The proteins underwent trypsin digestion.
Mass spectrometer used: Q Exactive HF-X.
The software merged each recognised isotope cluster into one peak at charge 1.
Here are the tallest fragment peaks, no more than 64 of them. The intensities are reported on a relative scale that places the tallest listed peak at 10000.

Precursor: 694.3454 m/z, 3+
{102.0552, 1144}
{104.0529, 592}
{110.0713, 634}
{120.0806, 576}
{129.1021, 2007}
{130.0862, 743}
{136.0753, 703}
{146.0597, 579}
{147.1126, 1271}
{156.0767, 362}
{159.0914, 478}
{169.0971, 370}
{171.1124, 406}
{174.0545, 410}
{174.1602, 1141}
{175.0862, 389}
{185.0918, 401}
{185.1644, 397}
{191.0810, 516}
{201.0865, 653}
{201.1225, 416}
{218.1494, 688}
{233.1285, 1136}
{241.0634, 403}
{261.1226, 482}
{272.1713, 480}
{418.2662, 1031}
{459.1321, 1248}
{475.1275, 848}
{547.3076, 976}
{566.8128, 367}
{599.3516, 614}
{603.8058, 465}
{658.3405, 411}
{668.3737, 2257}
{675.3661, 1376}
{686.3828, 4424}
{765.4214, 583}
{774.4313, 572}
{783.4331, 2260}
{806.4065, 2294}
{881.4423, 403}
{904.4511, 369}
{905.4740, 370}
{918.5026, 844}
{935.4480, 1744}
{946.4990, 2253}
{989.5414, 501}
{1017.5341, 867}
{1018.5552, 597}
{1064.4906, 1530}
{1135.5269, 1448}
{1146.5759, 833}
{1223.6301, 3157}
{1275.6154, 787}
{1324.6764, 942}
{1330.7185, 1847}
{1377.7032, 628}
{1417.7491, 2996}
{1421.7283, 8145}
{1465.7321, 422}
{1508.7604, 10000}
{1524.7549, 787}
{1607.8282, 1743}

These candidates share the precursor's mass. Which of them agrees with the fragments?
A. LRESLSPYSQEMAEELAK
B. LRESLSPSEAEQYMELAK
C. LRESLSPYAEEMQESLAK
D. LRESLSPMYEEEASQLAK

C.

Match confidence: 99%
Fragment annotation: y1 +K = 147.1126, y2 +A = 218.1494, y4 +SL = 418.2662, y5 +E = 547.3076, y6 +Q = 675.3661, y7 +M = 806.4065, y8 +E = 935.4480, y9 +E = 1064.4906, y10 +A = 1135.5269, b5 = 599.3516, b6 +S = 686.3828, b7 +P = 783.4331, b8 +Y = 946.4990, b9 +A = 1017.5341, b10 +E = 1146.5759, b11 +E = 1275.6154, y1-H2O = 129.1021, y1-NH3 = 130.0862, y2-NH3 = 201.1225, y6-NH3 = 658.3405, b6-H2O = 668.3737, b7-H2O = 765.4214, a8 = 918.5026, a9 = 989.5414, imm E = 102.0552, imm M = 104.0529, imm Y = 136.0753